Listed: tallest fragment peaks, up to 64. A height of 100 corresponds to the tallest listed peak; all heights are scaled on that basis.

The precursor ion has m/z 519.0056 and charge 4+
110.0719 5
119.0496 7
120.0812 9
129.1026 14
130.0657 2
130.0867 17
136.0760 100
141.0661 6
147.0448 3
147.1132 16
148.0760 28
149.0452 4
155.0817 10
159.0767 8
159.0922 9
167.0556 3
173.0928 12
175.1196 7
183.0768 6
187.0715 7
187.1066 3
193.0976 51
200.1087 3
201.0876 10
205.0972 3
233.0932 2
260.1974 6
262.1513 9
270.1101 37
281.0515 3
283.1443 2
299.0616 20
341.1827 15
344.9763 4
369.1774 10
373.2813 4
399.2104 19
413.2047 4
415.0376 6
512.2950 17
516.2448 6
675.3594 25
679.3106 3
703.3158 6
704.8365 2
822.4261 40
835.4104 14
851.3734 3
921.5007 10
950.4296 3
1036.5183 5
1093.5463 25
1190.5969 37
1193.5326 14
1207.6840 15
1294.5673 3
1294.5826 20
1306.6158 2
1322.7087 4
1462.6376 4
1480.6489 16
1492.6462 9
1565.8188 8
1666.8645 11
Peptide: (+57.02)-YGETGWDHREPSLDIIK [20%]; else YGE(+57.02)TGWDHREPSLDIIK [15%]
These differ only in where the modification sits.
Measured neutral mass: 2071.993 Da
Peak annotations under the best match:
ion	m/z
Imm-H	110.0719
y1-H2O+	129.1026
y1-NH3+	130.0867
Imm-Y	136.0760
y1+	147.1132
Imm-W	159.0922
a1+	193.0976
y2+	260.1974
y3+	373.2813
internal-PSLD	413.2047
y10+	1207.6840
y11+	1322.7087
y13+	1565.8188
y14+	1666.8645

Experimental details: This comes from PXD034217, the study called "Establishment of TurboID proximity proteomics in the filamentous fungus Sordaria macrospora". The biological material was derived from Sordaria macrospora. Conditions of this sample: material: mycelium; medium: Sordaria Westergaard's medium with 50 nM biotin and 40 mg/L arginine; time: 4 days growth; treatment: biotin boost 10 µM, 30 min; extract: biotin affinity purification (Strep-Tactin). The proteins underwent trypsin digestion. Data were collected on Q Exactive HF. Peaks come from MaxQuant's processed lists, in which most multiply charged fragments are given as 1+.